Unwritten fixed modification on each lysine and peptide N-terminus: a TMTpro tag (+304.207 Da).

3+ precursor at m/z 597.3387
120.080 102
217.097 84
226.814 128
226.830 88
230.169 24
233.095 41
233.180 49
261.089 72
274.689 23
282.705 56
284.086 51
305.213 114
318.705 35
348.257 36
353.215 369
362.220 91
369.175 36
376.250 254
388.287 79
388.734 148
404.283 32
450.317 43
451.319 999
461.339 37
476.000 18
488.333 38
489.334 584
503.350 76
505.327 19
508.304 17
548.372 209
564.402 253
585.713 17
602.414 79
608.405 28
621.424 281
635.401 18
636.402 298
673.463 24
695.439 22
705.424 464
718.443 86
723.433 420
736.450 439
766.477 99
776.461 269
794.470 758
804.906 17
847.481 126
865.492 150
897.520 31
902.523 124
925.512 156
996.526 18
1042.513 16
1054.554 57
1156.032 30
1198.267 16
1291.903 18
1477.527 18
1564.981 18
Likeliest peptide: AIFSAMEN[Deamidated]GLK
Confidence: very strong, 99%
Mass error: +0.1 ppm
Protein: Bdellovibrio beta-sandwich domain-containing protein (Bd1046, Q6MP22)
Protein positions: 292-302
Neutral mass: 1788.994 Da
Order not shown by the fragments: none
Peak labels:
imm. F 120.080
ME-CO internal 233.095
ME internal 261.089
y2++ 282.705
intact tag 305.213
a1 348.257
b1 376.250
y1 451.319
a2 461.339
b2 489.334
y2 564.402
a3 608.405
y3 621.424
b3 636.402
a4 695.439
b4-H2O 705.424
y4-H2O 718.443
b4 723.433
y4 736.450
a5 766.477
b5-H2O 776.461
b5 794.470
y5-H2O 847.481
y5 865.492
a6 897.520
b6 925.512
y6 996.526
b7 1054.554

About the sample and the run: The digest was prepared with trypsin. The mass spectrometer was Orbitrap Fusion Lumos.